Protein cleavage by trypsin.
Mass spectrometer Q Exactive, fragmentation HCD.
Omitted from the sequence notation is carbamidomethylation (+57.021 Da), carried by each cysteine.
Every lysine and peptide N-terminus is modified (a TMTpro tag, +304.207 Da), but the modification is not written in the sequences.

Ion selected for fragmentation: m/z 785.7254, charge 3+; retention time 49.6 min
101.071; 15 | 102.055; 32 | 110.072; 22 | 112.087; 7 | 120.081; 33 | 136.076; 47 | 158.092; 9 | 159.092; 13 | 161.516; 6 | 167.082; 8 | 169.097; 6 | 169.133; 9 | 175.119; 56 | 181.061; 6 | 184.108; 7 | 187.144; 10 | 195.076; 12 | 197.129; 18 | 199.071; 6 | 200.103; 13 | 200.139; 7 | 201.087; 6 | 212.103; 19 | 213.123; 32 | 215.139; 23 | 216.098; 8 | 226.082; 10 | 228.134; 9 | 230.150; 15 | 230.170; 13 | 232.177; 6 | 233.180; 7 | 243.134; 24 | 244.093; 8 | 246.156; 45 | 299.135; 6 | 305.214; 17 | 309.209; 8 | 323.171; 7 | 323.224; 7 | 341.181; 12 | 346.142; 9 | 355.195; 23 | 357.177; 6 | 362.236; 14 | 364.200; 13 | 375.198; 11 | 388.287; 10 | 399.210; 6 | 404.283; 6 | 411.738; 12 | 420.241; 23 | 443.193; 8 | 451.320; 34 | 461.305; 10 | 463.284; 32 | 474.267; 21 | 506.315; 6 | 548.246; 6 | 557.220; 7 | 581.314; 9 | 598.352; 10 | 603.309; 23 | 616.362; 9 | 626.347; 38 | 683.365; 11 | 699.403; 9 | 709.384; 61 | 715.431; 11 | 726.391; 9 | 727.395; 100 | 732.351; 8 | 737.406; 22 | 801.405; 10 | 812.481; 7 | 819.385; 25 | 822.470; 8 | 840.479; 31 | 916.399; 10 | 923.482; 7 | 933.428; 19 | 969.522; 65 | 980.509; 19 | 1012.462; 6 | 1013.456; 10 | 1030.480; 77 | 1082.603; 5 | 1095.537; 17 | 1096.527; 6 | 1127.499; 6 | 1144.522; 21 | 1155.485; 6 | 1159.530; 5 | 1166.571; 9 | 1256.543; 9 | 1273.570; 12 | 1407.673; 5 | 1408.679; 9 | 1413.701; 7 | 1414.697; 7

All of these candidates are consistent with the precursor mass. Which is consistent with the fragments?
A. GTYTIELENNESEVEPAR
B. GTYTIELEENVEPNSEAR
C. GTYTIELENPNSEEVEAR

C fits best. b and y ions with a match: 12 for A, 12 for B and 18 for C.

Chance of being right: 99%
Fragment matches:
175.119  y1
246.156  y2
375.198  y3
474.267  y4
603.309  y5
732.351  y6
819.385  y7
933.428  y8
1030.480  y9
1144.522  y10
1273.570  y11
362.236  b1
463.284  b2
626.347  b3
727.395  b4
840.479  b5
969.522  b6
1082.603  b7
158.092  y1-17
916.399  y8-17
1012.462  y9-18
1013.456  y9-17
1127.499  y10-17
1256.543  y11-17
709.384  b4-18
822.470  b5-18
598.352  a3
699.403  a4
812.481  a5
184.108  internal-NP-28
187.144  internal-TI-28
197.129  internal-TI-18
201.087  internal-EA
212.103  internal-NP
215.139  internal-TI
216.098  internal-EN-28
226.082  internal-EN-18
243.134  internal-IE
244.093  internal-EN
299.135  internal-PNS
357.177  internal-LEN
557.220  internal-PNSEE
102.055  imm E
112.087  imm R-17
136.076  imm Y
305.214  tag ion